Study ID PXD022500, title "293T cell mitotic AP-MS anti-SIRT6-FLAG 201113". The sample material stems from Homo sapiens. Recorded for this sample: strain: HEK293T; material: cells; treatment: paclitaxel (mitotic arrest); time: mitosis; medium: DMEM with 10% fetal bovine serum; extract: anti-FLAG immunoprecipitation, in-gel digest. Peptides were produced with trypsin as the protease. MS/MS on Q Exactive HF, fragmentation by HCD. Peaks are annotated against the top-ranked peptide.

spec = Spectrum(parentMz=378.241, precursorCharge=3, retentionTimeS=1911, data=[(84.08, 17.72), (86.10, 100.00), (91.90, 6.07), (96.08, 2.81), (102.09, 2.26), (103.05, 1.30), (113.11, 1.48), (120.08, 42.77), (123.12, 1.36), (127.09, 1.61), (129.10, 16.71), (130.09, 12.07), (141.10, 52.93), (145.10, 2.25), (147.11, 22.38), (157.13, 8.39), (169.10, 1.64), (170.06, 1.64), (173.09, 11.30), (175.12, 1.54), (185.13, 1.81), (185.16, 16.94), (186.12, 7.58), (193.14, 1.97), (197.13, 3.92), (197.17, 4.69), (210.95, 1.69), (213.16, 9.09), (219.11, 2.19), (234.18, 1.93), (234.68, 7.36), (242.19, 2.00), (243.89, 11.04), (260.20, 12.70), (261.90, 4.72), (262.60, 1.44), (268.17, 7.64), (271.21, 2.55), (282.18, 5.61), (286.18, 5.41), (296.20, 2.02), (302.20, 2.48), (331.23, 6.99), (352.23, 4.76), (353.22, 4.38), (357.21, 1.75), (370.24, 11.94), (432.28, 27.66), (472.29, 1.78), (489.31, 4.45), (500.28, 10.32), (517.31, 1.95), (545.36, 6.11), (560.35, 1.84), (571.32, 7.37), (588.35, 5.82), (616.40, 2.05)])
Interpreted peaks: 147.11 is y1 +K | 260.20 is y2 +I | 331.23 is y3 +A | 432.28 is y4 +T | 545.36 is y5 +I | 616.40 is y6 +A | 186.12 is b1 +[Carbamidomethyl]-K | 370.24 is b3 +IA | 517.31 is b4 +F | 588.35 is b5 +A | 129.10 is y1-18 | 130.09 is y1-17 | 242.19 is y2-18 | 282.18 is b2-17 | 141.10 is b2-18^2+ | 352.23 is b3-18 | 353.22 is b3-17 | 500.28 is b4-17 | 571.32 is b5-17 | 271.21 is a2 | 560.35 is a5 | 145.10 is internal TA-28 | 157.13 is internal IA-28 | 173.09 is internal TA | 185.13 is internal IA | 219.11 is internal AF | 268.17 is internal AIT-18 | 286.18 is internal AIT | 357.21 is internal AITA | 84.08 is immonium K-17 | 86.10 is immonium L/I | 120.08 is immonium F
Shortlist: {"[Carbamidomethyl]-KIAFAITAIK": "70%", "something else": "30%"}